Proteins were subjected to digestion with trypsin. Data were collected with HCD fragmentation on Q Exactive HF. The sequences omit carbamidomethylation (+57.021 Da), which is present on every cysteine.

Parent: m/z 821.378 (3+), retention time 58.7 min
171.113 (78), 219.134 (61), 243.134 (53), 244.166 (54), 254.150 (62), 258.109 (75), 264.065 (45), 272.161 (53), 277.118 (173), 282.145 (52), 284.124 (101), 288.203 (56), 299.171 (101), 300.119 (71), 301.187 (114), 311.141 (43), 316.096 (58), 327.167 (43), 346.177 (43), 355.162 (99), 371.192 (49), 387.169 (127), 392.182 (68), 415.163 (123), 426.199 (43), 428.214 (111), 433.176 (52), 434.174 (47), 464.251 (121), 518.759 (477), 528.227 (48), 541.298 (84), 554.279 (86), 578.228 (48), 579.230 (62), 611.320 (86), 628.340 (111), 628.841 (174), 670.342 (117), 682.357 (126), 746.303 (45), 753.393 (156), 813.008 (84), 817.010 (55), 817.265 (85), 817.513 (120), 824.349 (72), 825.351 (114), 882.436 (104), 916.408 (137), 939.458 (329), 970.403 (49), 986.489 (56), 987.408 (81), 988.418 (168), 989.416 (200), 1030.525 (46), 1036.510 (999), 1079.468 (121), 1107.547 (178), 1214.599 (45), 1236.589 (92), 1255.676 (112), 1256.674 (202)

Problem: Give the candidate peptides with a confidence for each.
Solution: AVQELEMDYFEAPGEAAFYGPK
Confidence: confident

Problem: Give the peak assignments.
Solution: y10 (1036.510); y10^2 (518.759); y9 (939.458); y11 (1107.547); internal FE (277.118); y7 (753.393); b8 (916.408); y6 (682.357); b9 (1079.468); y4 (464.251); b6 (670.342); y3 (301.187); b4 (428.214); y8 (882.436); internal PGE (284.124); b3 (299.171); internal EAPG (355.162); y12 (1236.589); y5 (611.320); y11^2 (554.279); b5 (541.298); b2 (171.113); internal QE (258.109); y2 (244.166); internal EL (243.134); b3-NH3 (282.145); internal QEL (371.192); internal PGEAA (426.199); internal YF (311.141)

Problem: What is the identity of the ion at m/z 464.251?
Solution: The peak at m/z 464.251 is assigned to y4, which represents the last 4 residues (YGPK), charge 1+.

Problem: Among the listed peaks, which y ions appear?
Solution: y2, y3, y4, y5, y6, y7, y8, y9, y10, y11 and y12.

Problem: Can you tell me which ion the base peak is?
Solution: The identity of the m/z 1036.510 peak is y10: the last 10 residues (PGEAAFYGPK), charge 1+.

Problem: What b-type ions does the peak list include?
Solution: b2, b3, b4, b5, b6, b8 and b9.